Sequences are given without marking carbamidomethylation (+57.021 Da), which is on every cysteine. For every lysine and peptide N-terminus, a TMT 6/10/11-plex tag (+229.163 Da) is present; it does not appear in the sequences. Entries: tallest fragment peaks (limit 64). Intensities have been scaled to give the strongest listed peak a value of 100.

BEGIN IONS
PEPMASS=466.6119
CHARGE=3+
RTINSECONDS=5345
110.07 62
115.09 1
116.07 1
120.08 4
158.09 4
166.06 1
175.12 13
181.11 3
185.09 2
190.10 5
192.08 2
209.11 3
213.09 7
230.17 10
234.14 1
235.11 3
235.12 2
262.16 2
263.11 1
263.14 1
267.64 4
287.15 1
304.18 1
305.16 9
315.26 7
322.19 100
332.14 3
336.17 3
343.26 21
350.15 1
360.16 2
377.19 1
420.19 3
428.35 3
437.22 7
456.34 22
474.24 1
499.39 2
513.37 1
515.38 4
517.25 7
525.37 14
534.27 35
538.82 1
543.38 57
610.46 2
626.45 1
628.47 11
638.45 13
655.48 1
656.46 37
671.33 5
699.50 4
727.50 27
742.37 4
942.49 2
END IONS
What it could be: {"LISIAHPDFR": "weak, 60%", "LISLAHPDFR": "weak, 40%"}
The I/L forms fit the peaks equally well.
Precursor neutral mass: 1396.814 Da
Interpreted peaks (first sequence): H immonium (110.07), F immonium (120.08), y1-NH3+ (158.09), y1+ (175.12), int(AH-CO) (181.11), int(PD-CO) (185.09), int(AH) (209.11), int(PD) (213.09), whole tag (230.17), int(DF-CO) (235.11), int(HP) (235.12), int(DF) (263.11), y4++ (267.64), y2-H2O+ (304.18), y2-NH3+ (305.16), a1+ (315.26), y2+ (322.19), y5++ (336.17), b1+ (343.26), int(HPD) (350.15), int(PDF) (360.16), y3-NH3+ (420.19), a2+ (428.35), y3+ (437.22), b2+ (456.34), a3+ (515.38), y4-NH3+ (517.25), b3-H2O+ (525.37), y4+ (534.27), b8++ (538.82), b3+ (543.38), a4+ (628.47), b4-H2O+ (638.45), b4+ (656.46), y5+ (671.33), a5+ (699.50), b5+ (727.50), y6+ (742.37), y8+ (942.49)

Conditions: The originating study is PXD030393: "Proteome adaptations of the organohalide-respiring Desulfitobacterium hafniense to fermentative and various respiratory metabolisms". The specimen is from Desulfitobacterium hafniense DCB-2. Protein cleavage by trypsin. The instrument was Orbitrap Fusion Lumos, and the fragmentation method was HCD.